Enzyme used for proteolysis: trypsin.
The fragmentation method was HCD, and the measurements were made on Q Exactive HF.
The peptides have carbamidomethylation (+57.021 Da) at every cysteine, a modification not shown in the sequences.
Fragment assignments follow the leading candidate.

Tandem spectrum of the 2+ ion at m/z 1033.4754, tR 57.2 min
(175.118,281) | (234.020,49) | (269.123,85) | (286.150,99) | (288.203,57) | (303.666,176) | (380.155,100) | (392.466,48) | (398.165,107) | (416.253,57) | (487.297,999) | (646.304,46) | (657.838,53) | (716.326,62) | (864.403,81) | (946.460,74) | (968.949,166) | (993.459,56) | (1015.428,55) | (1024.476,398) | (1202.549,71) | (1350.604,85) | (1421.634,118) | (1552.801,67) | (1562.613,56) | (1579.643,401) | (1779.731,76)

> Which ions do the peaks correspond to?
[(175.118, "y1"), (288.203, "y2"), (487.297, "y4"), (864.403, "y7"), (993.459, "y8"), (1350.604, "y11"), (1421.634, "y12"), (968.949, "y16++"), (286.150, "b2"), (716.326, "b6"), (1202.549, "b10"), (1579.643, "b13"), (269.123, "b2-NH3"), (398.165, "b3-NH3"), (1562.613, "b13-NH3"), (1024.476, "parent-H2O++")]

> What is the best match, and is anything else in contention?
EREMVATQQEMMDAQLR, probability 99%

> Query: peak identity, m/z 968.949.
The peak at m/z 968.949 comes from y16++, that is, the last 16 residues (REMVATQQEMMDAQLR), charge 2+.

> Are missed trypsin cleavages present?
1 missed: after R2.

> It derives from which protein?
NADH dehydrogenase [ubiquinone] 1 beta subcomplex subunit 7 (NDUFB7, P17568, Homo sapiens), residues 36 to 52.

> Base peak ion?
It is y4 at m/z 487.297: the last 4 residues (AQLR), charge 1+.